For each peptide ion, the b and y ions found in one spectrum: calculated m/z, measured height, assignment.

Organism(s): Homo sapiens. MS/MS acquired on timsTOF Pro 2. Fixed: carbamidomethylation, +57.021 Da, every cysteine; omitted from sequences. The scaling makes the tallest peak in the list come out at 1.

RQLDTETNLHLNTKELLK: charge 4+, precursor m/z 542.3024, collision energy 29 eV
285.167 [0.548] [b2]
307.666 [0.817] [b5^2]
315.713 [0.432] [y5^2]
372.188 [0.228] [b6^2]
373.281 [0.535] [y3]
398.251 [0.436] [b3]
479.800 [0.477] [y8^2]
502.324 [0.299] [y4]
513.278 [0.249] [b4]
548.330 [0.382] [y9^2]
604.872 [0.515] [y10^2]
614.326 [0.540] [b5]
661.893 [1.000] [y11^2]
712.417 [0.531] [y12^2]
731.466 [0.344] [y6]
743.368 [0.436] [b6]
768.892 [0.253] [b13^2]
776.938 [0.461] [y13^2]
827.462 [0.506] [y14^2]
832.939 [0.266] [b14^2]
844.416 [0.378] [b7]
845.509 [0.386] [y7]
884.976 [0.398] [y15^2]
958.459 [0.344] [b8]
958.593 [0.307] [y8]
1071.543 [0.224] [b9]
1095.652 [0.257] [y9]

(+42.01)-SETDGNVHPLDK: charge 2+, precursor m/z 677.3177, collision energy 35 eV
375.224 [0.021] [y3]
472.277 [1.000] [y4]
609.336 [0.170] [y5]
745.300 [0.163] [b7]
882.359 [0.839] [b8]
979.412 [0.016] [b9]
1095.543 [0.096] [y10]
1207.523 [0.127] [b11]

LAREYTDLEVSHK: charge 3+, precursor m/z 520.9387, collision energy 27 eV
284.172 [0.833] [y2]
371.204 [0.472] [y3]
414.217 [0.889] [y7^2]
470.272 [0.805] [y4]
599.315 [0.431] [y5]
633.336 [0.771] [b5]
639.322 [0.438] [b11^2]
712.399 [0.382] [y6]
724.362 [1.000] [y12^2]
734.383 [0.764] [b6]
849.410 [0.625] [b7]
928.473 [0.701] [y8]
962.494 [0.396] [b8]
1277.637 [0.521] [b11]

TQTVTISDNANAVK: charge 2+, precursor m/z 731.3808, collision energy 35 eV
230.114 [0.394] [b2]
331.161 [0.361] [b3]
430.230 [0.354] [b4]
431.261 [0.419] [y4]
502.298 [0.332] [y5]
531.277 [0.311] [b5]
616.341 [0.289] [y6]
644.361 [0.199] [b6]
731.368 [0.278] [y7]
731.393 [0.289] [b7]
818.400 [0.289] [y8]
846.420 [0.199] [b8]
931.484 [0.195] [y9]
960.463 [0.314] [b9]
1032.532 [1.000] [y10]
1131.600 [0.181] [y11]
1216.580 [0.249] [b12]
1232.648 [0.332] [y12]

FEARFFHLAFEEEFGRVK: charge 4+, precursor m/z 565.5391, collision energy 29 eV
277.118 [0.125] [b2]
303.690 [0.234] [y5^2]
348.155 [0.120] [b3]
368.211 [0.173] [y6^2]
402.282 [0.038] [y3]
459.304 [0.754] [y4]
468.230 [0.705] [b7^2]
497.254 [0.267] [y8^2]
504.257 [0.072] [b4]
524.772 [0.704] [b8^2]
560.290 [0.546] [b9^2]
570.788 [0.289] [y9^2]
606.306 [0.432] [y10^2]
606.372 [1.000] [y5]
633.825 [0.646] [b10^2]
651.325 [0.144] [b5]
662.848 [0.268] [y11^2]
698.346 [0.705] [b11^2]
731.378 [0.117] [y12^2]
735.415 [0.482] [y6]
762.867 [0.749] [b12^2]
798.393 [0.339] [b6]
804.912 [0.134] [y13^2]
827.388 [0.260] [b13^2]
864.457 [0.229] [y7]
878.446 [0.087] [y14^2]
935.452 [0.361] [b7]
956.497 [0.103] [y15^2]
993.500 [0.135] [y8]
1007.484 [0.113] [b16^2]
1048.536 [0.113] [b8]
1119.573 [0.106] [b9]
1140.568 [0.103] [y9]
1211.605 [0.128] [y10]
1324.690 [0.121] [y11]

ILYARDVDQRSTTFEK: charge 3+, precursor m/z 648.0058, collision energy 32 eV
423.224 [0.232] [y3]
498.759 [1.000] [y8^2]
605.807 [0.288] [y10^2]
617.377 [0.264] [b5]
659.349 [0.157] [b11^2]
732.404 [0.018] [b6]
760.397 [0.212] [b13^2]
776.889 [0.121] [y13^2]
831.472 [0.163] [b7]
833.931 [0.288] [b14^2]
858.421 [0.319] [y14^2]
868.452 [0.163] [y7]
898.452 [0.442] [b15^2]
914.963 [0.204] [y15^2]
946.499 [0.621] [b8]

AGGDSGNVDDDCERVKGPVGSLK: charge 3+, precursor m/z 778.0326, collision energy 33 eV
388.146 [1.000] [b5]
445.168 [0.792] [b6]
559.211 [0.667] [b7]
657.393 [0.355] [y7]
658.279 [1.000] [b8]
665.369 [0.778] [y12^2]
773.306 [0.496] [b9]
780.396 [0.918] [y14^2]
837.909 [0.852] [y15^2]
887.444 [0.985] [y16^2]
972.976 [0.511] [y18^2]
1003.360 [0.645] [b11]
1016.492 [0.659] [y19^2]

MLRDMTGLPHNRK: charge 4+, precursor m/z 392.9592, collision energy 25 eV
277.662 [0.952] [y4^2]
326.188 [0.548] [y5^2]
401.233 [0.464] [b3]
403.188 [0.040] [b7^2]
411.241 [0.480] [y7^2]
417.257 [0.365] [y3]
516.260 [0.258] [b4]
554.316 [0.349] [y4]
647.300 [0.381] [b5]
651.369 [1.000] [y5]
764.453 [0.103] [y6]
805.370 [0.202] [b7]
821.474 [0.266] [y7]

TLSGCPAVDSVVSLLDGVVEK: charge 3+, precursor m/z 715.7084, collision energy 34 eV
359.193 [0.689] [b4]
474.292 [0.395] [y4]
519.223 [1.000] [b5]
531.314 [0.597] [y5]
646.341 [0.723] [y6]
687.313 [0.420] [b7]
759.425 [0.899] [y7]
786.381 [0.504] [b8]
872.509 [0.849] [y8]
901.408 [0.302] [b9]
959.541 [0.908] [y9]
965.993 [0.681] [y19^2]
988.440 [0.479] [b10]
1058.609 [0.664] [y10]
1087.509 [0.538] [b11]
1186.577 [0.487] [b12]
1244.710 [0.504] [y12]
1273.609 [0.092] [b13]
1359.737 [0.454] [y13]
1458.805 [0.311] [y14]

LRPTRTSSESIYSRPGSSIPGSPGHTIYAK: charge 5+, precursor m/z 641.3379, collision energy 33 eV
366.706 [0.775] [y6^2]
381.213 [0.231] [y3]
443.743 [0.688] [y8^2]
487.259 [0.763] [y9^2]
494.297 [0.425] [y4]
564.296 [0.775] [y11^2]
595.345 [0.387] [y5]
696.367 [0.669] [b12^2]
732.404 [0.306] [y6]
789.425 [0.594] [y7]
886.478 [1.000] [y8]
1030.532 [0.294] [y10]
1115.580 [0.494] [b10]
1127.584 [0.281] [y11]
1159.098 [0.550] [b22^2]

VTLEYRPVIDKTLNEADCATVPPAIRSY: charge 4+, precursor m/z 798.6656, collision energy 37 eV
402.224 [0.755] [y7^2]
606.313 [0.443] [b5]
609.336 [0.516] [y5]
706.388 [0.239] [y6]
762.414 [0.226] [b6]
803.441 [1.000] [y7]
902.509 [0.211] [y8]
958.536 [0.179] [b8]
979.515 [0.343] [b17^2]
1003.557 [0.195] [y9]
1071.620 [0.145] [b9]
1095.049 [0.553] [b19^2]
1145.573 [0.516] [b20^2]
1195.107 [0.277] [b21^2]
1642.916 [0.057] [b14]

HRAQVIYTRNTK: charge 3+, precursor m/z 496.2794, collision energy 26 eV
294.167 [0.648] [b2]
296.669 [1.000] [b5^2]
493.263 [0.388] [b4]
518.305 [0.388] [y4]
592.331 [0.867] [b5]
597.336 [0.849] [y10^2]
619.352 [0.345] [y5]
620.339 [0.873] [b10^2]
670.863 [0.903] [b11^2]
705.415 [0.709] [b6]
782.416 [0.630] [y6]
895.500 [0.297] [y7]
994.568 [0.515] [y8]